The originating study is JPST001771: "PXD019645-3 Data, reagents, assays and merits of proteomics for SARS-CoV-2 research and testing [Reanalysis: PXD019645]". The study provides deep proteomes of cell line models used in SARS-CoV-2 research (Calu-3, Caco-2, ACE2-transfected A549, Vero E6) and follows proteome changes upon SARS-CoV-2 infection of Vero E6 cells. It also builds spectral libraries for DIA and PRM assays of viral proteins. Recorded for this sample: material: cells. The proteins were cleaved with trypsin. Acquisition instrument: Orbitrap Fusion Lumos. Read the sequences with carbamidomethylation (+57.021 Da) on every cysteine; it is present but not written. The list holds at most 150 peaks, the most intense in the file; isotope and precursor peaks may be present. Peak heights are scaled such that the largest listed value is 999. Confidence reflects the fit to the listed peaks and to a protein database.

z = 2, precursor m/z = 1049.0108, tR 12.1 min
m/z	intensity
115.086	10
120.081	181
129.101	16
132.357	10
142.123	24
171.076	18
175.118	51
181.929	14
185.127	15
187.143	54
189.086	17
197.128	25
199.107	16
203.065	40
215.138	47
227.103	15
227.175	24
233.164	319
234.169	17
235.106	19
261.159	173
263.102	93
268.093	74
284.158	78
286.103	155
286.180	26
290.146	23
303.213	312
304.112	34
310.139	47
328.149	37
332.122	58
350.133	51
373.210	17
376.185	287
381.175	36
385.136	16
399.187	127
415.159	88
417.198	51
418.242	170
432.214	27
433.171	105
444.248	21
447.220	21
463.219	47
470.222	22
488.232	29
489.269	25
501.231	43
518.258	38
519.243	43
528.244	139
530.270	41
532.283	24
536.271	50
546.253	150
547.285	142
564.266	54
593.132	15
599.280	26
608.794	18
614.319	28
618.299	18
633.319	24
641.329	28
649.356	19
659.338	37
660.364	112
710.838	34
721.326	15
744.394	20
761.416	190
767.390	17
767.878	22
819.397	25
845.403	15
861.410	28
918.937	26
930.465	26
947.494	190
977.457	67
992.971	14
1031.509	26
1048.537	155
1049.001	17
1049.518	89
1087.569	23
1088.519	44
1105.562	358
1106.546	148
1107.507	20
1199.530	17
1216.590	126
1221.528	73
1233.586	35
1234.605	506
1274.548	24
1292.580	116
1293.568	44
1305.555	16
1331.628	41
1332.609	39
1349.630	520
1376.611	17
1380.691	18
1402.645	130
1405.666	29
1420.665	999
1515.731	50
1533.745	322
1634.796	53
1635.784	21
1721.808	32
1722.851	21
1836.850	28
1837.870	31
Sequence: LFDSTIADEGTWTLEDRK
Estimated probability: 0.99
Alternative assignments: none
Modified residues: none
Theoretical neutral mass: 2096.0062 Da
Precursor mass error: +0.4 ppm
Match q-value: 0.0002
Observed mass: 2096.007 Da
Stretches of unproven order: L1-F2, G10-T11, R17-K18
Fragment assignments: 120.081 [imm F] | 129.101 [y_1-H2O] | 171.076 [internal-ST-H2O] | 185.127 [internal-IA] | 187.143 [internal-TI-CO] | 189.086 [internal-ST] | 197.128 [internal-TI-H2O] | 203.065 [internal-DS] | 215.138 [internal-TI] | 233.164 [a_2] | 234.169 [a_2 isotope] | 235.106 [internal-FD-CO] | 261.159 [b_2] | 263.102 [internal-FD] | 286.103 [internal-DST-H2O] | 303.213 [y_2] | 304.112 [internal-DST] | 332.122 [internal-FDS-H2O] | 350.133 [internal-FDS] | 373.210 [internal-STIA] | 376.185 [b_3] | 417.198 [internal-DSTI] | 418.242 [y_3] | 463.219 [b_4] | 536.271 [a_5] | 546.253 [b_5-H2O] | 547.285 [y_4] | 564.266 [b_5] | 608.794 [y_10-H2O^2] | 659.338 [b_6-H2O] | 660.364 [y_5] | 710.838 [y_12^2] | 744.394 [y_6-NH3] | 761.416 [y_6] | 845.403 [b_8-H2O] | 861.410 [y_15^2] | 918.937 [y_16^2] | 930.465 [y_7-NH3] | 947.494 [y_7] | 1031.509 [y_8-NH3] | 1105.562 [y_9] | 1216.590 [y_10-H2O] | 1234.605 [y_10] | 1331.628 [y_11-H2O] | 1332.609 [y_11-NH3] | 1349.630 [y_11] | 1402.645 [y_12-H2O] | 1420.665 [y_12] | 1515.731 [y_13-H2O] | 1533.745 [y_13] | 1634.796 [y_14] | 1836.850 [y_16]